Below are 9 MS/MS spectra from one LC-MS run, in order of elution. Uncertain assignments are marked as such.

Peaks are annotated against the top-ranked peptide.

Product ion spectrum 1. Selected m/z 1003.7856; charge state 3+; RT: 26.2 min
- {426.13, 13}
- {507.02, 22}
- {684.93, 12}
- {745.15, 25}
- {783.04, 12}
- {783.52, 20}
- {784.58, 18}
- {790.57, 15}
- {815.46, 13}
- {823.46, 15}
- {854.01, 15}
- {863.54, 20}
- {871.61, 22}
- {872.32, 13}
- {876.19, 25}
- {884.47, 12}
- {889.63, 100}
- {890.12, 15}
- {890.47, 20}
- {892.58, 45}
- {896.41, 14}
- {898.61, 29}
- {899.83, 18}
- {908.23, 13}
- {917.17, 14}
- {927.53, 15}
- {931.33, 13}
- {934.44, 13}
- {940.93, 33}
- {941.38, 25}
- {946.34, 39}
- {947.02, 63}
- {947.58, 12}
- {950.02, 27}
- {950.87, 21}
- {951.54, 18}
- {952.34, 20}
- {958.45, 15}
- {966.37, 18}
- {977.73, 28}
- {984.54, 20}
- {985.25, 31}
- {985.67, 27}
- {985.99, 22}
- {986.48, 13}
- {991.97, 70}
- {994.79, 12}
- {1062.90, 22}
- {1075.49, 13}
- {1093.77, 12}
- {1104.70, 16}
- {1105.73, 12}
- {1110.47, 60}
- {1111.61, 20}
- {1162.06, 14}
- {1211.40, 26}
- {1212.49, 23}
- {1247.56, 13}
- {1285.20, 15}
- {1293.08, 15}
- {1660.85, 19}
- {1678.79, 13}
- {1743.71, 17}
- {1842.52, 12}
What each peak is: y3 +HNR (426.13), y6 +NNE (783.52), y7 +T (884.47), y9 +PE (1110.47), y10 +T (1211.40), y14 (1678.79), y15++ +V (889.63), y16++ +D (947.02), b16 (1660.85), b18++ +HT (950.02), b20++ +PE (1062.90), b18-H2O++ (940.93), b21-H2O++ (1104.70), y9 iso1 (1111.61), y10 iso1 (1212.49)
Plausible peptides: {"ENSRPSTASVSDVSENHTPETNNEHNR at M+1": "90%"}
Modified residues: none
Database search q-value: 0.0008
Protein match: E3 ubiquitin-protein ligase RHF2A (RHF2A, Q9ZT42)
Residues: 324-350
Organism: Arabidopsis thaliana

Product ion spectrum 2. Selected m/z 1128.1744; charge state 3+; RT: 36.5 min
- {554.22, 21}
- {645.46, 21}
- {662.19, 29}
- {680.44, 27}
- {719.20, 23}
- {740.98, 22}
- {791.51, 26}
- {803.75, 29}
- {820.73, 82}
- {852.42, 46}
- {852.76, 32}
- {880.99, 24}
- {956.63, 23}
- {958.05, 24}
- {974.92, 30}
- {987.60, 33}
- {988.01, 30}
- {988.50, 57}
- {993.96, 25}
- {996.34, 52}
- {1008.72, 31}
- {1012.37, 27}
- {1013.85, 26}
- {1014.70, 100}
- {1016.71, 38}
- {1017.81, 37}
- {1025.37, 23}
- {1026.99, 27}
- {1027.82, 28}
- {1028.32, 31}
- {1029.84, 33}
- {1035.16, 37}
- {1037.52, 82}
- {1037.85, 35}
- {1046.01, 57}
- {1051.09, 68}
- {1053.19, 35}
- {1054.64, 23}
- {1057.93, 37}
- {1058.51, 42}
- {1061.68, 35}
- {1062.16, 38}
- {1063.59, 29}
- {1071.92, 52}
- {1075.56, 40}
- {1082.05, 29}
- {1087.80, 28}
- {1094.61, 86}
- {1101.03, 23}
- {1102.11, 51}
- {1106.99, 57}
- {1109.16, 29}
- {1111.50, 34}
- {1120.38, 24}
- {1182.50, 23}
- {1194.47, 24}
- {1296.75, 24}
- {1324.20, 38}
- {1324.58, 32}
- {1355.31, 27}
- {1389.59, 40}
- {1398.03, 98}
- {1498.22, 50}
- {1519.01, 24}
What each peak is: y5 (662.19), y14++ (852.42), y17++ +NQQ (1037.52), y18++ +N (1094.61), y26+++ (1027.82), b11 (1194.47), b19++ (1071.92), b23++ (1296.75), b18-H2O++ (993.96)
Plausible peptides: {"AETSSLFNSEQNNQQPQTHSSM[Oxidation]EKPQFDR at M+1": "30%", "AETSSLFNSEQN[Deamidated]NQQPQTHSSM[Oxidation]EKPQFDR": "10%", "AETSSLFN[Deamidated]SEQNNQQPQTHSSM[Oxidation]EKPQFDR": "5%", "AETSSLFNSEQNNQQ[Deamidated]PQTHSSM[Oxidation]EKPQFDR": "5%"}

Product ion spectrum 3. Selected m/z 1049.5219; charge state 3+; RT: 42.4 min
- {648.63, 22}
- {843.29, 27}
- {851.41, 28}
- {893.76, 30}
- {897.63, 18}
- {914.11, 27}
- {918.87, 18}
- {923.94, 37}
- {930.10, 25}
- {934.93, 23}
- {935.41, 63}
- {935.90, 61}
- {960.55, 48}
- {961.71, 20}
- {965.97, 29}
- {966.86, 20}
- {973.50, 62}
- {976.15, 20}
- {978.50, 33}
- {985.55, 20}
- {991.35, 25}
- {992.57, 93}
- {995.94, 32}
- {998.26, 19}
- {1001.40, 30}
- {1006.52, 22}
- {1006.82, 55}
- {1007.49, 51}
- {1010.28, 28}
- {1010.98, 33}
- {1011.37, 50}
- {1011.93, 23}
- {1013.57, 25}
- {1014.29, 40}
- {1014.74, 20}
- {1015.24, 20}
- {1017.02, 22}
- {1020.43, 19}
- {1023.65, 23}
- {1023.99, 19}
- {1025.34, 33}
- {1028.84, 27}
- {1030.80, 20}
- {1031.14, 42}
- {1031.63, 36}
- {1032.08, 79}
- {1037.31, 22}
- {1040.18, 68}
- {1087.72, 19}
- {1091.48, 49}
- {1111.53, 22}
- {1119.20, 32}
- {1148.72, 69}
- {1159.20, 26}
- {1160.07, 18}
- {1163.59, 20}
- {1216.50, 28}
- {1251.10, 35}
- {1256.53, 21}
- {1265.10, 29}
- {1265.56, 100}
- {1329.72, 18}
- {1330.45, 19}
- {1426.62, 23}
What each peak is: none
Plausible peptides: unassigned

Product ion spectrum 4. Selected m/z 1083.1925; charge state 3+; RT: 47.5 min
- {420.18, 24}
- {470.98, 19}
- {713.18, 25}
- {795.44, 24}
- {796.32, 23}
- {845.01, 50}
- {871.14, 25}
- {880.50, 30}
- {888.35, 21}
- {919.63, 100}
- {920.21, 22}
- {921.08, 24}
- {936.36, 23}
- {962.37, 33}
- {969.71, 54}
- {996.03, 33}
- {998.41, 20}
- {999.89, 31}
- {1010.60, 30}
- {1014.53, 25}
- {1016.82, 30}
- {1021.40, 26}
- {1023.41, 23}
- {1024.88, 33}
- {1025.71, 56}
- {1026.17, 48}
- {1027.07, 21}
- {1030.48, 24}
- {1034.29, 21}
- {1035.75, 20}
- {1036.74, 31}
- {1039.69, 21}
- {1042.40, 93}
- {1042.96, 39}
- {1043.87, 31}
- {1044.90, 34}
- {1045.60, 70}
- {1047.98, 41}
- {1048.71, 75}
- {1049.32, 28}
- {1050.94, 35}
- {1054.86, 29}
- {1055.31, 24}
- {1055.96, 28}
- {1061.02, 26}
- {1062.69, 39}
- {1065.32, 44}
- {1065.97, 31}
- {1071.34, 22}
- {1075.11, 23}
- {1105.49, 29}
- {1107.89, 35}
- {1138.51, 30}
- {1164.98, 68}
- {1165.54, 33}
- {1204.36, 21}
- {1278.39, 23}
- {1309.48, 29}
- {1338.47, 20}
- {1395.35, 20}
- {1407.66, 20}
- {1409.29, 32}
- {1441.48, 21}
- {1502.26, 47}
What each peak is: y8 (919.63), y10 +AD (1105.49), y20++ (1138.51), y24++ (1395.35), b18++ (1071.34), b20++ +AD (1164.98), b17-H2O++ (998.41), y9 or b27+++ (1034.29)
Plausible peptides: {"SIKEDHYVSDEGEVVYYKADPNLYGEVK at M+1": "65%"}

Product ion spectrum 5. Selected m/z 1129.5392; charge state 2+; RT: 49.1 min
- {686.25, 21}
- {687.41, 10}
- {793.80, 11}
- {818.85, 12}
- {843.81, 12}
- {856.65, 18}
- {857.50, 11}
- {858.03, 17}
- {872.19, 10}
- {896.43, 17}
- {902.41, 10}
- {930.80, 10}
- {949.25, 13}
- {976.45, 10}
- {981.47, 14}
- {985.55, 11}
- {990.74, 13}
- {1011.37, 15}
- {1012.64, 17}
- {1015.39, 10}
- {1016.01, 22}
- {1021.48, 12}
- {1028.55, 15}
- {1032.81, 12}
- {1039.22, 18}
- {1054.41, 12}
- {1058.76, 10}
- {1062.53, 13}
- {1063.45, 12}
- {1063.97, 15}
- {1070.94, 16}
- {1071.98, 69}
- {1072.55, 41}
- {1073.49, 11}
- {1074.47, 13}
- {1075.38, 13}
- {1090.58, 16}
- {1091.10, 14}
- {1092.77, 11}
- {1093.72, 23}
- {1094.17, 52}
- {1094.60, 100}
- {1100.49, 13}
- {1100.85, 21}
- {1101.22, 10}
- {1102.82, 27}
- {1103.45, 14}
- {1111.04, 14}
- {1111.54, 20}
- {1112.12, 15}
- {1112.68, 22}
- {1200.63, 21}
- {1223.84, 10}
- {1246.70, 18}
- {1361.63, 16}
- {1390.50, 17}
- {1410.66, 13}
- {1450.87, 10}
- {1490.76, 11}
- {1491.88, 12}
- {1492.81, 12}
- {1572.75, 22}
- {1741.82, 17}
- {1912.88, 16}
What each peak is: y6 (686.25), y8 +GI (856.65), y9 +E (985.55), y11 +FN (1246.70), y12 +D (1361.63), y13 +E (1490.76), y15 +NH (1741.82), y19++ (1071.98), b8 (896.43), b9 +D (1011.37), y6 iso1 (687.41), y8 iso1 (857.50), y13 iso1 (1491.88)
Plausible peptides: {"DATEVNHEDFNEGIIQVQAK at M+1": "40%", "DATEVN[Deamidated]HEDFNEGIIQVQAK": "40%"}

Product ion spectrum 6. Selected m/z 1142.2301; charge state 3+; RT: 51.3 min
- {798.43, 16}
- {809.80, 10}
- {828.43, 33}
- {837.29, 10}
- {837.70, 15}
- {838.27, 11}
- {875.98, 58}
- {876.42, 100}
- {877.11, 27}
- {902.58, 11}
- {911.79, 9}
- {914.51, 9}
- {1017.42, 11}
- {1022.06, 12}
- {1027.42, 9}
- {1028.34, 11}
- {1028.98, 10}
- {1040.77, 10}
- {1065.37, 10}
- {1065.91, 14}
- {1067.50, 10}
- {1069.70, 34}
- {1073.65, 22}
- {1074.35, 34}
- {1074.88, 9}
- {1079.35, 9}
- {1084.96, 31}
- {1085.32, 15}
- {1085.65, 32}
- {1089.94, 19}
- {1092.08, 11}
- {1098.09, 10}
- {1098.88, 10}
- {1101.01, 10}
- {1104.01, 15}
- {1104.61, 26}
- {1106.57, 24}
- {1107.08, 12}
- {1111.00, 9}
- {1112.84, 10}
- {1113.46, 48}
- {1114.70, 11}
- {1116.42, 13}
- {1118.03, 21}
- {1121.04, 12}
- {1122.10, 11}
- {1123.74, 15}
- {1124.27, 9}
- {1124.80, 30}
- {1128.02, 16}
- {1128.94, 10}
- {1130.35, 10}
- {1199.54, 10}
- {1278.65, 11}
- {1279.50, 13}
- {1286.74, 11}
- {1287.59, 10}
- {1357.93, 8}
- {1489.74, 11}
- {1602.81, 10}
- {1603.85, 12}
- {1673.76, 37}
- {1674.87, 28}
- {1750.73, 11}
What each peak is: y11 (1199.54), y12 +S (1286.74), y18 (1750.73), y18++ (876.42), y19++ +A (911.79), y22++ +PQV (1073.65), y23++ +T (1124.27), b12 (1278.65), b15 +PQV (1602.81), b16 +A (1673.76), b16++ (837.70), b22++ (1069.70), b23++ +S (1113.46), y12 iso1 (1287.59), b15 iso1 (1603.85), b16 iso1 (1674.87)
Plausible peptides: {"SPVYSERDGGETPQVAPPGAAASPLAENISVDNK at M+1": "60%"}

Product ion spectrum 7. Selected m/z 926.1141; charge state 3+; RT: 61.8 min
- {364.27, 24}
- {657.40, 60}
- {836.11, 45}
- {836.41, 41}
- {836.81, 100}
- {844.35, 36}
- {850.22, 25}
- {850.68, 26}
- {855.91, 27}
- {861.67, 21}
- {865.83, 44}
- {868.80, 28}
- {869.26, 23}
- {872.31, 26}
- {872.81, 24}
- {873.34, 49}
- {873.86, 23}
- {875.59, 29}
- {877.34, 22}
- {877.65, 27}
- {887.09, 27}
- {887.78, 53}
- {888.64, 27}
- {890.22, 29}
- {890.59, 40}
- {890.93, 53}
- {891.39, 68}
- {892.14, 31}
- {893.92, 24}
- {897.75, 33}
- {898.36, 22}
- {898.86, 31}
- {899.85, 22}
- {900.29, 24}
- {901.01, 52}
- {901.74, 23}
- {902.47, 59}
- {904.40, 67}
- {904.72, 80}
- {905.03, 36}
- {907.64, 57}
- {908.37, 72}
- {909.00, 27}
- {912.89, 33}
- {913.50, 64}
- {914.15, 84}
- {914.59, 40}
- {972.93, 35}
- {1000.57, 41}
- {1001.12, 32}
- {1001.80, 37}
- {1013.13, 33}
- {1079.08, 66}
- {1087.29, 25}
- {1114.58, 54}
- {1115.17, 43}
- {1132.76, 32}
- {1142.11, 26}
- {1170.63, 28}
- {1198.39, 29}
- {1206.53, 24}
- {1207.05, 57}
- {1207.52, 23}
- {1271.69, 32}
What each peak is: y6 (657.40), y9 +LDD (1000.57), y17++ (913.50), y20++ +MQ[Deamidated]A (1079.08), y21++ +A (1114.58), y23++ +GQ (1207.05), y24++ +E (1271.69), y25+++ +S (877.34), b3 +M[Oxidation]SE (364.27)
Plausible peptides: {"M[Oxidation]SEGQAMQ[Deamidated]AGELIANLDLDDPSAVRK": "40%", "M[Oxidation]SEGQAMQAGELIAN[Deamidated]LDLDDPSAVRK": "35%"}
The fragments leave the site open.

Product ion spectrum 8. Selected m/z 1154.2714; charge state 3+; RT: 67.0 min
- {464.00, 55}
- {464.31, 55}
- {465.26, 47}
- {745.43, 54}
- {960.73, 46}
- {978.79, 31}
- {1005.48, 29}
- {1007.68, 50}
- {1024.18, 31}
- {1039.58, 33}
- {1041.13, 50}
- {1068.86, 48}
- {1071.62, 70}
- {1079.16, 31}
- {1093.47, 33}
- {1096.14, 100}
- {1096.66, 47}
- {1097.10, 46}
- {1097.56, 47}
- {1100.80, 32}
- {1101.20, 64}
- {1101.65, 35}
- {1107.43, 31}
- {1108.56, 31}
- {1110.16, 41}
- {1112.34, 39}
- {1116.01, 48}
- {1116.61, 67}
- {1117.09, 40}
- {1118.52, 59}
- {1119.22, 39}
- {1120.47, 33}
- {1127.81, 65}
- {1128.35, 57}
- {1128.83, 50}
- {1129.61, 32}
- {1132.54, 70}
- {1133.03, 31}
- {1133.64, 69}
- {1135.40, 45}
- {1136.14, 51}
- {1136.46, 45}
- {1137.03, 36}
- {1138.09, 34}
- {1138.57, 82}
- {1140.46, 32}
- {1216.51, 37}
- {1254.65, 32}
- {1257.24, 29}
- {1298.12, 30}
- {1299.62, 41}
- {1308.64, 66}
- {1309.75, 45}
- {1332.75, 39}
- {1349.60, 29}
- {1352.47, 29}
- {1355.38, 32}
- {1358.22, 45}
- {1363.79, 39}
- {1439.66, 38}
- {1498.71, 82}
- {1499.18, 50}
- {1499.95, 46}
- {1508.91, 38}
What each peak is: y4 (464.31), y7 +PAL (745.43), y10 +EDF (1136.46), y30+++ (1116.61), b19++ (1041.13), b24++ (1358.22), b27++ +PAL (1498.71), y9 or b10 (1007.68), b24-H2O++ or b24-NH3++ (1349.60)
Plausible peptides: {"LKQGLGISPIVQQNQEFSIQN[Deamidated]EDFPALPGYK at M+1": "20%", "LKQ[Deamidated]GLGISPIVQQNQEFSIQNEDFPALPGYK at M+1": "10%", "LKQGLGISPIVQQN[Deamidated]QEFSIQNEDFPALPGYK at M+1": "10%", "LKQGLGISPIVQQNQEFSIQNEDFPALPGYK at M+2": "5%"}
The extra dalton could be deamidation or an isotope peak.

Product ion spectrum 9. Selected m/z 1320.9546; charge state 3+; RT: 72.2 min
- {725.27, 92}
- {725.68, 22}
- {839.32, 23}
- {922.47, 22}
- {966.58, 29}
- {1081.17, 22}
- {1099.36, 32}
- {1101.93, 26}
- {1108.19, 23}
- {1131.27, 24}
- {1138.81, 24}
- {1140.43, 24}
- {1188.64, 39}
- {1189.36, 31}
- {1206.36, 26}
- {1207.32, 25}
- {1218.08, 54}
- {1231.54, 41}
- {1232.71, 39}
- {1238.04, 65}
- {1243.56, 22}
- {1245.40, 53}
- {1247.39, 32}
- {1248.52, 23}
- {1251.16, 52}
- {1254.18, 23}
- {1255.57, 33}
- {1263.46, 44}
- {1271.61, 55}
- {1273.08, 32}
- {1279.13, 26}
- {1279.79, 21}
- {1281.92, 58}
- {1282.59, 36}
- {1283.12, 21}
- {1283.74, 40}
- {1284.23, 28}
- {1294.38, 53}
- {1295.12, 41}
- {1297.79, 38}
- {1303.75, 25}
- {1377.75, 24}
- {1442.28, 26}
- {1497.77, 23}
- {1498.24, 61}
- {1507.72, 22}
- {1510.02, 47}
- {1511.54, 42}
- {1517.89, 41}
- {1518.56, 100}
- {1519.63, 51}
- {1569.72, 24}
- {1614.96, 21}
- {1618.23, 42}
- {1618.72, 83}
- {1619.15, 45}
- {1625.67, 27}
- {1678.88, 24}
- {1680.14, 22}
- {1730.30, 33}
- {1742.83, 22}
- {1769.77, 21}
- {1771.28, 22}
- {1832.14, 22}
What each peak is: y6 (725.27), y8 +QL (966.58), y12 (1377.75), y15++ +ADN (839.32), y22++ (1218.08), y27++ (1511.54), b30++ (1618.72), b9-NH3 (922.47), b14-H2O (1507.72), b28++ or a14 (1497.77)
Plausible peptides: {"MGGTTQYTVNNQMVNATLMNIADNPTNVQLPGM[Oxidation]YNK at M+1": "55%"}

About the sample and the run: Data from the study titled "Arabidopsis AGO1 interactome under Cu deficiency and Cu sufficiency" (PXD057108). Organism(s): Arabidopsis thaliana. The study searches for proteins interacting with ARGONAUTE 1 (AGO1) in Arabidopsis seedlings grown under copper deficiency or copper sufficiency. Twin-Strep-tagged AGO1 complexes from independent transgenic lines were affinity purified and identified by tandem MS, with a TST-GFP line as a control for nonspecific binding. Sample conditions: strain: Col-0; material: seedlings; time: 12 days growth; extract: Strep-Tactin affinity purification of TST-AGO1 complexes. The peptides result from digestion with trypsin. The fragmentation method was CID, and the measurements were made on Orbitrap Fusion. Fragment tolerance: 0.5 m/z.